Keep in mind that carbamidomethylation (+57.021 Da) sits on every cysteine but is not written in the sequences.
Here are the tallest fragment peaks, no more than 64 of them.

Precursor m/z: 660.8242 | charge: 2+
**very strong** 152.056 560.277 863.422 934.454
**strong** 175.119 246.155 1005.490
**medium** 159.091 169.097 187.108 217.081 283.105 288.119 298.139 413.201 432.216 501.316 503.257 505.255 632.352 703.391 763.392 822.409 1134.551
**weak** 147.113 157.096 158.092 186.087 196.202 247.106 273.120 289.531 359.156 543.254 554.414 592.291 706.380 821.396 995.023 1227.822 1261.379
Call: VSEAACAMNIVR, 99%
Mass error: +1.0 ppm | Intensity explained: 52% | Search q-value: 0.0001 | Species: Caenorhabditis elegans | Precursor neutral mass: 1319.634 Da
Peak identities: [(863.422, "y7"), (934.454, "y8"), (1005.490, "y9"), (175.119, "y1"), (288.119, "int. SEA"), (187.108, "b2"), (298.139, "b3-H2O"), (703.391, "y6"), (503.257, "y9(2+)"), (632.352, "y5"), (501.316, "y4"), (169.097, "b2-H2O"), (217.081, "int. SE"), (1134.551, "y10"), (432.216, "y7(2+)"), (158.092, "y1-NH3"), (359.156, "int. SEAA")]

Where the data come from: The sample under study is from Caenorhabditis elegans. Experimental condition: material: whole worm lysate, RNA bait pulldown; time: gravid adult; medium: NGM plates with E. coli HB101. Cleavage enzyme: trypsin. Instrument of acquisition: Q Exactive. These are deconvoluted peaks, so an ion of higher charge, the precursor included, can appear at its 1+ m/z.